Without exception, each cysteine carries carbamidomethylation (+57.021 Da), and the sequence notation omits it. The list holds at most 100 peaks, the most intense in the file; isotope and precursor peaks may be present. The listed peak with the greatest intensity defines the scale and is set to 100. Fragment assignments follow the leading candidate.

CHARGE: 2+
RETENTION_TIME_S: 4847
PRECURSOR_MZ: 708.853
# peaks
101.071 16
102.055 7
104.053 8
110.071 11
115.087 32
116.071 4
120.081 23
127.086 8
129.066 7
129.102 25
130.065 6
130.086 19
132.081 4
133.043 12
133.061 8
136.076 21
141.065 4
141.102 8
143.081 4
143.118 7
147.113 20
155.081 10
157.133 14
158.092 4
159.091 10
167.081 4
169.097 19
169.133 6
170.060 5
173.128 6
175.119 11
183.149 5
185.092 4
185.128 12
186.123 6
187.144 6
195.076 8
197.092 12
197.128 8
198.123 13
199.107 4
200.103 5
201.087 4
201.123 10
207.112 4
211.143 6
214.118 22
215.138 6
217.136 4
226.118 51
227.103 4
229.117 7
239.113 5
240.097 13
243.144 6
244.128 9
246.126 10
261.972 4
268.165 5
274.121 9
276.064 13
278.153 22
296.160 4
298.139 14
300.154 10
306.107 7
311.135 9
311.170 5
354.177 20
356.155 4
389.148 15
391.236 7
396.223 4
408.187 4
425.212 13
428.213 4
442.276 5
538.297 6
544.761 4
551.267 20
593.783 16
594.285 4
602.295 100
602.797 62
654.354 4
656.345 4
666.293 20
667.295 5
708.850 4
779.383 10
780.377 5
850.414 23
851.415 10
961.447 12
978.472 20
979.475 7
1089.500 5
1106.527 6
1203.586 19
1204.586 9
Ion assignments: 147.113 -> y(1); 278.153 -> y(2); 391.236 -> y(3); 551.267 -> y(4); 666.293 -> y(5); 779.383 -> y(6); 850.414 -> y(7); 978.472 -> y(8); 1106.527 -> y(9); 1203.586 -> y(10); 602.295 -> y(10)^2; 214.118 -> b(2); 311.170 -> b(3); 129.102 -> y(1)-H2O; 130.086 -> y(1)-NH3; 961.447 -> y(8)-NH3; 1089.500 -> y(9)-NH3; 544.761 -> y(9)-H2O^2; 593.783 -> y(10)-NH3^2; 197.092 -> b(2)-NH3; 186.123 -> a(2); 708.850 -> prec^2; 300.154 -> int AID; 354.177 -> int PQQ; 389.148 -> int IDC; 425.212 -> int PQQA; 428.213 -> int QAID; 538.297 -> int PQQAI; 101.071 -> immonium Q; 104.053 -> immonium M; 133.043 -> immonium C(cam); 594.285 -> y(10)-NH3^2 M+1; 602.797 -> y(10)^2 M+1; 667.295 -> y(5) M+1; 851.415 -> y(7) M+1; 979.475 -> y(8) M+1; 1204.586 -> y(10) M+1
Interpretation: VNPQQAIDCLMK [near certain]
PTMs: only the fixed ones | Elemental formula: C59H101N17O19S2 | Calculated mass: 1415.6901 Da | Cleavages seen: 10 of 11 | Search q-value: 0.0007 | Protein: BMA-SNAP-1, isoform f (Bma-snap-1, A0A1P6BWA9) | Residues: 93-104 | Taxon: Brugia malayi | Measured neutral mass: 1415.691 Da | Order not fixed by the main ion series: V1-N2

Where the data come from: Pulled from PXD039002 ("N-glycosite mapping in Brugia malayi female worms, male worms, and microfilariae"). The sample was taken from Brugia malayi. Sample conditions: material: microfilariae; time: microfilariae; treatment: PNGase F deglycosylation in 18O water; extract: total tryptic peptides (no enrichment). The proteins had been digested by trypsin. MS2 spectra: HCD, acquired on Q Exactive.